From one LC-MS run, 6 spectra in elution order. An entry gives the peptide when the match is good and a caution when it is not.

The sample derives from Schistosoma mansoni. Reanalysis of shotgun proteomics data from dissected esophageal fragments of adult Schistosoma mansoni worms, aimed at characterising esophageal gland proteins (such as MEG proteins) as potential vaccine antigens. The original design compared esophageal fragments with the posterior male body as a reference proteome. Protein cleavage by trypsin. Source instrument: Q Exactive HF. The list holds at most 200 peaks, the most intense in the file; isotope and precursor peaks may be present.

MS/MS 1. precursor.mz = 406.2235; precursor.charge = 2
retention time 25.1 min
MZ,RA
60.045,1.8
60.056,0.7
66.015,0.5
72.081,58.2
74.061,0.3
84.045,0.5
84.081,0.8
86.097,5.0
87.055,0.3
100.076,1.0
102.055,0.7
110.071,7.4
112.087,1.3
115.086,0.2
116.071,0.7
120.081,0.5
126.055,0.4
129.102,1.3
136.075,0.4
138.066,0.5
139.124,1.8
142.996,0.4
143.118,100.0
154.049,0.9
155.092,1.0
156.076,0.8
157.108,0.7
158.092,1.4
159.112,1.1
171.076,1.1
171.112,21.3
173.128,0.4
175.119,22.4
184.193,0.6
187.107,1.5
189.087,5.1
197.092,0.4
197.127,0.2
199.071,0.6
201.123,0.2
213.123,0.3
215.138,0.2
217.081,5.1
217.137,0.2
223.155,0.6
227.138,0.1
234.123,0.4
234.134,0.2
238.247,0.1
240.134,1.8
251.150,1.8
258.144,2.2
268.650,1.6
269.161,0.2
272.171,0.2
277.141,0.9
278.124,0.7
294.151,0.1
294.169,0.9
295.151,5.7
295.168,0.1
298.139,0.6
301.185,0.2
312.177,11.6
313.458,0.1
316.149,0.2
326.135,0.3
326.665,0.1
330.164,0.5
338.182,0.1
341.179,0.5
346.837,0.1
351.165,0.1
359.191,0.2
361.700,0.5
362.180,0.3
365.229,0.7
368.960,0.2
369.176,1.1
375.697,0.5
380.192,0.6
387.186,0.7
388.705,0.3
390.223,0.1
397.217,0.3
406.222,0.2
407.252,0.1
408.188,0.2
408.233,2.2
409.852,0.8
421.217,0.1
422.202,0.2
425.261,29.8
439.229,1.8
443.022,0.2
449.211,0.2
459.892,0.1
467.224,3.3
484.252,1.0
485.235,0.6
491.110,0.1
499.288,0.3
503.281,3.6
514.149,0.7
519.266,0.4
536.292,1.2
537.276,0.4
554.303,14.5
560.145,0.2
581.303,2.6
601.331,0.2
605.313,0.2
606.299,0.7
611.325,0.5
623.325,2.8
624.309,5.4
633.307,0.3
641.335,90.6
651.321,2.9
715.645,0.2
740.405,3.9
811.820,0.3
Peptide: AVSEIHR
Confidence: almost certain
Other contenders: none
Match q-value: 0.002; Termini: one end was not made by the enzyme
Explained peaks:
immonium S 60.045
immonium V 72.081
immonium E-H2O 84.045
immonium L/I 86.097
immonium E 102.055
immonium H 110.071
immonium R-NH3 112.087
a2 143.118
y1-H2O 157.108
y1-NH3 158.092
int(VS-CO) 159.112
b2 171.112
y1 175.119
int(VS) 187.107
int(SE-CO) 189.087
int(SE-H2O) 199.071
int(SE) 217.081
int(IH-CO) 223.155
b3-H2O 240.134
int(IH) 251.150
b3 258.144
y4-H2O 2+ 268.650
y2-H2O 294.169
y2-NH3 295.151
int(VSE-H2O) 298.139
y2 312.177
int(VSE) 316.149
int(SEI) 330.164
a4 359.191
y6-H2O 2+ 361.700
int(EIH-H2O) 362.180
b4-H2O 369.176
int(EIH) 380.192
b4 387.186
precursor-H2O 2+ 397.217
precursor 2+ 406.222
y3-H2O 407.252
y3-NH3 408.233
y3 425.261
int(SEIH) 467.224
y4-H2O 536.292
y4-NH3 537.276
y4 554.303
y5-H2O 623.325
y5-NH3 624.309
y5 641.335
y6 740.405

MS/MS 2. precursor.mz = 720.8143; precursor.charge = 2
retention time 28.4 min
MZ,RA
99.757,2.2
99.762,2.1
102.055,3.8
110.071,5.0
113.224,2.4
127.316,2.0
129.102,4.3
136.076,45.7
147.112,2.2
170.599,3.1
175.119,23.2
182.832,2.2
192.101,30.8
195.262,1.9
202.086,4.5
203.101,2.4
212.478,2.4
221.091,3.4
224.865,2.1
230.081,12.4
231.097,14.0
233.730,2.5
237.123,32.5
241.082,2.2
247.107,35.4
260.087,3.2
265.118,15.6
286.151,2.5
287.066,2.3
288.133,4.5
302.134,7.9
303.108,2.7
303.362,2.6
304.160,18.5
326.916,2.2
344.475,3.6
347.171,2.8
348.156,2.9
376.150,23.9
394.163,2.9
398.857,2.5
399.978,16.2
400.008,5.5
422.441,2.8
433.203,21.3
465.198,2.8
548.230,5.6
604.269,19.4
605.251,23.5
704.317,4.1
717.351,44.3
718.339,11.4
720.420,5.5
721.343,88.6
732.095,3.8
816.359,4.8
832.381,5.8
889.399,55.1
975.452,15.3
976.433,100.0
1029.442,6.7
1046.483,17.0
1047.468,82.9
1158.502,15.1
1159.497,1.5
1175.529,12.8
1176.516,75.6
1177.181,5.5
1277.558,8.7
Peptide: YTEASGNLGN[Deamidated]EER
Confidence: highly likely
Other contenders: YTEASGN[Deamidated]LGNEER (less likely)
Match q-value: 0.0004
Explained peaks for the first candidate:
immonium E 102.055
immonium Y 136.076
y1 175.119
int(TE-CO) 203.101
int(TE) 231.097
a2 237.123
b2-H2O 247.107
b2 265.118
y2-H2O 286.151
int(TEA) 302.134
y2 304.160
b3-H2O 376.150
b3 394.163
y3 433.203
b4 465.198
y4 548.230
y5 605.251
y6 718.339
y7 832.381
y8 889.399
y9 976.433
y10 1047.468
y11-H2O 1158.502
y11-H2O isotope 1159.497
y11 1176.516
y12 1277.558

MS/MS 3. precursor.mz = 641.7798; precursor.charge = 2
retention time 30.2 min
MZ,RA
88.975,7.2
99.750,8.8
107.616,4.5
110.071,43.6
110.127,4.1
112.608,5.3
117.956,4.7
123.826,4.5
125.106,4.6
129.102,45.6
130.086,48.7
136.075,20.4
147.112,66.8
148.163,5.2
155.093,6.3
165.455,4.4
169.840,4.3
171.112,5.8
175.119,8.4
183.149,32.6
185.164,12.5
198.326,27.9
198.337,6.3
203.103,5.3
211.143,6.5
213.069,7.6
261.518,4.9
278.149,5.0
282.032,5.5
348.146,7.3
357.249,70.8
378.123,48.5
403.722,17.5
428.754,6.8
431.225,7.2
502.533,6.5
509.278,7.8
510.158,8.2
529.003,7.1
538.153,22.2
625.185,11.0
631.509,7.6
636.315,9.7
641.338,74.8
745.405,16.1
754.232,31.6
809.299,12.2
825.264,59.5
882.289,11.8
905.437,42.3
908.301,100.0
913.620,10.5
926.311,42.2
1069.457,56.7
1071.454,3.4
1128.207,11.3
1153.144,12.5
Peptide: C[Pyro-carbamidomethyl]PHC[Carbamidomethyl]SEATPIK
Confidence: more likely than not
Other contenders: none
Explained peaks:
immonium H 110.071
y1-H2O 129.102
y1-NH3 130.086
y1 147.112
int(PI-CO) 183.149
int(PI) 211.143
a2 213.069
y3 357.249
b3 378.123
a4 510.158
b4 538.153
b5 625.185
y7 745.405
b6 754.232
b7 825.264
y8 905.437
b8-H2O 908.301
b8 926.311

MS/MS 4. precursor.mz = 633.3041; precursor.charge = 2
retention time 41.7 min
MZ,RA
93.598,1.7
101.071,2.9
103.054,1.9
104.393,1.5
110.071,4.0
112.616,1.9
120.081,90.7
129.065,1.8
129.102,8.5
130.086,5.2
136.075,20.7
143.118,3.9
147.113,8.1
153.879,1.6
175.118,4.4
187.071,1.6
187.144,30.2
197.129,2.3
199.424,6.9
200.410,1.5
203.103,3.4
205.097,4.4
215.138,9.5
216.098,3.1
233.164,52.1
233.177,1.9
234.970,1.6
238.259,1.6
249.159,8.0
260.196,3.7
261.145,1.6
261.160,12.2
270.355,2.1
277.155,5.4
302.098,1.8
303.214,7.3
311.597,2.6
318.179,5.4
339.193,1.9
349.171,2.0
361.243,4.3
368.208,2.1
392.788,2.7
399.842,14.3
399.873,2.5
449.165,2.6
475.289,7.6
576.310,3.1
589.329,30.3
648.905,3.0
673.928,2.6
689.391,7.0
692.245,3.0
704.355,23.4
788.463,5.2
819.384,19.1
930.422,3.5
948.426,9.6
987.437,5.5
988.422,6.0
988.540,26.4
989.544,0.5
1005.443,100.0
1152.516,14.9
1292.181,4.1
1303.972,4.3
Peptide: IFGEDN[Deamidated]NNTIK
Confidence: highly likely
Other contenders: none
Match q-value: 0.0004; Protein's organism: Schistosoma mansoni
Explained peaks:
immonium F 120.081
y1-H2O 129.102
y1-NH3 130.086
y1 147.113
int(GE) 187.071
int(TI-CO) 187.144
int(TI-H2O) 197.129
int(FG) 205.097
int(TI) 215.138
int(NT) 216.098
a2 233.164
y2 260.196
b2 261.160
int(GED) 302.098
b3 318.179
y3 361.243
int(FGED) 449.165
y4 475.289
y5 589.329
y6 704.355
y7 819.384
y8-H2O 930.422
y8 948.426
y9-H2O 987.437
y9-NH3 988.422
y9 1005.443
y10 1152.516

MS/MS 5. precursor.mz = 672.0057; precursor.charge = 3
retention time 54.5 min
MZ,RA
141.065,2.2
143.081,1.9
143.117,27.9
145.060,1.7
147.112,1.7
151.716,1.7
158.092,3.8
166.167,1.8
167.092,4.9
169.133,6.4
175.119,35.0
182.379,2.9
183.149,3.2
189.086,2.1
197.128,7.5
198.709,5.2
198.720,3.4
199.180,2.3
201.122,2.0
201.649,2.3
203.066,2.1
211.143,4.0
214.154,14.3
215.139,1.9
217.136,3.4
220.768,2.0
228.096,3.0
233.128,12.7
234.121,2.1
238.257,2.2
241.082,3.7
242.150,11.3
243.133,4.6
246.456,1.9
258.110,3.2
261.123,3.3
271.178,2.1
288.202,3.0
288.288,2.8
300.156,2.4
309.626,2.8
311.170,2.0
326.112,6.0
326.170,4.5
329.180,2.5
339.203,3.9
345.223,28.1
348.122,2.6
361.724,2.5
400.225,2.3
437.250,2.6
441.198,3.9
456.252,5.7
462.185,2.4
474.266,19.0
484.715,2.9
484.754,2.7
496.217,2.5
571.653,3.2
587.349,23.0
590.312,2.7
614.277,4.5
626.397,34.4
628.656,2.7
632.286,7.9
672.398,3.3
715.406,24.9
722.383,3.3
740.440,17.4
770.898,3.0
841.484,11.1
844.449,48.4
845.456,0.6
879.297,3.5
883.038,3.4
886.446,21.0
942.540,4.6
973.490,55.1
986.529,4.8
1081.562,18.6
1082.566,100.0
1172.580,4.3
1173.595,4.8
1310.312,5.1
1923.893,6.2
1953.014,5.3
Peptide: [Carbamidomethyl]-LASTDSPLDDTTNPQLIR
Confidence: more likely than not
Other contenders: none
Explained peaks:
a1 143.117
y1-NH3 158.092
y1 175.119
a2 214.154
b2 242.150
y2-NH3 271.178
y2 288.202
b3-H2O 311.170
int(PLD) 326.170
b3 329.180
int(PQL) 339.203
int(PLDD) 441.198
b6-H2O 614.277
y5 626.397
b6 632.286
y6 740.440
y7 841.484
y8 942.540
y10 1172.580

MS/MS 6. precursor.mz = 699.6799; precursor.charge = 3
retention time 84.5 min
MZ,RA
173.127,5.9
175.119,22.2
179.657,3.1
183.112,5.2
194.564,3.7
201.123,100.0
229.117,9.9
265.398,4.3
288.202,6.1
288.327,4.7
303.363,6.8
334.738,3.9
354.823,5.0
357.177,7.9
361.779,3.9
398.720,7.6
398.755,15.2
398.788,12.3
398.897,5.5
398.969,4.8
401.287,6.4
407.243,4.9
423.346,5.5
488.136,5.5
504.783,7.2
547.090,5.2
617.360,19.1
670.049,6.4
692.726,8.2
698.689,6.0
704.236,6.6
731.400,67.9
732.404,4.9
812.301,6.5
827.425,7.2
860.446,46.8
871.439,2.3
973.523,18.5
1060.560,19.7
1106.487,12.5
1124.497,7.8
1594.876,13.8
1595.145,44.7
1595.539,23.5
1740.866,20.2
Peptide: DLQSEIESLSLENSELIR + a sodium ion in place of a proton (+21.982 Da) (site open)
Confidence: highly likely
Other contenders: none
Explained peaks:
y1 175.119
a2 201.123
b2 229.117
y2 288.202
b3 357.177
y3 401.287
y5 617.360
y6 731.400
y6 isotope 732.404
y14 2+ 827.425
y7 860.446
y8 973.523
y9 1060.560
b10-H2O 1106.487
b10 1124.497
y15 1740.866